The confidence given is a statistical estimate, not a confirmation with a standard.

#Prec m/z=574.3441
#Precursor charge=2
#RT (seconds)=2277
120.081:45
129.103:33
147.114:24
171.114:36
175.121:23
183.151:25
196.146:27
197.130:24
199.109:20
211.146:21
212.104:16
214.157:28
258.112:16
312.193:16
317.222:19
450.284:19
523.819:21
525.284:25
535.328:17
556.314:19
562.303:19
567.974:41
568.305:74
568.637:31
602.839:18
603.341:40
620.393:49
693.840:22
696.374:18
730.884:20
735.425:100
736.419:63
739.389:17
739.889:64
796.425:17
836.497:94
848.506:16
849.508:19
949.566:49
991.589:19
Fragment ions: 147.114 [y1] | 535.328 [y5] | 836.497 [y8] | 949.566 [y9] | 523.819 [y10++] | 199.109 [b2] | 312.193 [b3] | 129.103 [y1-H2O] | 171.114 [a2] | 120.081 [Imm-F]
Top candidate: TPLTSILGFAK (prob. 99%)
Modifications: none; Calculated monoisotopic mass: 1146.6649 Da; Precursor error: +7.6 ppm; Share of listed intensity explained: 28%; Bonds covered: 5 of 10; Source protein: histidine kinase (C3Y92_09655, A0A4P6HJT2); Position in protein: 535-545; Observed mass: 1146.674 Da
Another precursor seems to contribute: FPNEAGLAAIDGLFKR (3+, m/z 573.64): 175.121 [y1] | 450.284 [y3] | 620.393 [y5] | 735.425 [y6] | 848.506 [y7]

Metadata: The sample: material: cells; genotype: wild type; treatment: electron donor: ethanol; dose: 20 mM; medium: sulfate basal medium with cobalt and vitamin B12; time: mid-exponential phase. Peptides were produced with trypsin as the protease. The mass spectrometer used was Orbitrap Exploris 480, with HCD as the fragmentation method.